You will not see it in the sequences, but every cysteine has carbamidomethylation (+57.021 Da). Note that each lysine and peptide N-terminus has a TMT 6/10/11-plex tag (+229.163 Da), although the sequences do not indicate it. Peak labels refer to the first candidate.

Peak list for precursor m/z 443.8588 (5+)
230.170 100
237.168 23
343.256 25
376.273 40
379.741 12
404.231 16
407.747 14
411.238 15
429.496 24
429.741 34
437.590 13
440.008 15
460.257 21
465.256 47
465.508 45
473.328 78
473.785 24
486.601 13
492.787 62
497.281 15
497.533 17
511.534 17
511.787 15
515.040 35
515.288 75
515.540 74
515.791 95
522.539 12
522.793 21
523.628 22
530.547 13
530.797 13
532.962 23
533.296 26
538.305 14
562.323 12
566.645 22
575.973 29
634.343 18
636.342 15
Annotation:
230.170: whole tag
237.168: y2(2+)
376.273: y1
379.741: y4(2+)
411.238: b6(3+)
460.257: b2
473.328: y2
473.785: b4(2+)
486.601: b8(3+)
492.787: y6(2+)
538.305: b5(2+)
562.323: y7-NH3(2+)
Call: TEEKERPEREPK
Conf.: high
Bonds covered: 7 of 11
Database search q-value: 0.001
Order taken from the database: T1-E2, E3-K4, P7-E8, R9-E10

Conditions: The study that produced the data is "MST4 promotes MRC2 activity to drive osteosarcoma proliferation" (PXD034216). Species of origin: Homo sapiens. The study examines how the kinase MST4 drives osteosarcoma cell proliferation. SaOS-2 osteosarcoma cells overexpressing MST4 were compared with empty-vector control cells (three dish replicates each) by TMT-labelled quantitative proteomics, with follow-up PRM validation and siRNA knockdown of candidate proteins. Sample conditions: strain: SaOS-2; material: osteosarcoma cells; tmt mix: MST4 overexpression and empty vector control, three replicates each. Digestion protease: trypsin. Instrument used: Orbitrap Fusion. Fragmentation used: HCD.